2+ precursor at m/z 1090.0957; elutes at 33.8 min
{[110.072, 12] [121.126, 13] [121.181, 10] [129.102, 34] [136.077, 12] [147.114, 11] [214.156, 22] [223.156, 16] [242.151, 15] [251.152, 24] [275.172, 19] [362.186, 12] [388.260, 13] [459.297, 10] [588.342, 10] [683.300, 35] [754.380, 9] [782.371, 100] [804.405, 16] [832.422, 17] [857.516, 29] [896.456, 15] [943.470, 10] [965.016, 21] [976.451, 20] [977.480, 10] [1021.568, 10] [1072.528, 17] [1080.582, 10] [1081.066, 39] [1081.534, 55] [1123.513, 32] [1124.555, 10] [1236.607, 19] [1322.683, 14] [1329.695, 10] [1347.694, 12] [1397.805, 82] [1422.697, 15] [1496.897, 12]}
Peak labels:
mz,ion
147.11,y1
275.17,y3
388.26,y4
459.30,y5
588.34,y6
857.52,y9
1397.81,y14
1496.90,y15
965.02,y19++
1021.57,y20++
251.15,b2
683.30,b6
782.37,b7
1322.68,b12
896.46,b17++
129.10,y1-H2O
362.19,b3-H2O
223.16,a2
754.38,a7
1081.07,p-H2O++
110.07,imm. H
Possible identities:
  HIESSEVPKSLDGLVEAIGAK - probable
Modifications: none | Precursor error: +10.8 ppm | Explained intensity: 62% | Cleavages seen: 10 of 20 | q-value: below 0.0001 | Protein's organism: Methanococcus maripaludis | Neutral mass: 2178.177 Da | Order not shown by the fragments: E3-E6, P8-D12, G13-V15, G19-A20
Another precursor seems to contribute: QIIESGEWIFGDHASSFQK, 2+, precursor 1090.03. Ions: b2 242.15, y7 804.41, y9 976.45, y11 1236.61, y12 1422.70

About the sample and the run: Organisms in this study: Nitratidesulfovibrio vulgaris str. Hildenborough and Methanococcus maripaludis S2. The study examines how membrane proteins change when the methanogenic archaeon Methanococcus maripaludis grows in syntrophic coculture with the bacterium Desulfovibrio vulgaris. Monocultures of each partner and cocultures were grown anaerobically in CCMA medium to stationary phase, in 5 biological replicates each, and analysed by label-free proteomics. Conditions of this sample: treatment: monoculture; material: whole cells; medium: CCMA medium, anaerobic, 37 °C; time: stationary phase. The protease used was trypsin. The peptide ions were fragmented by HCD; the mass spectrometer was Orbitrap Exploris 480.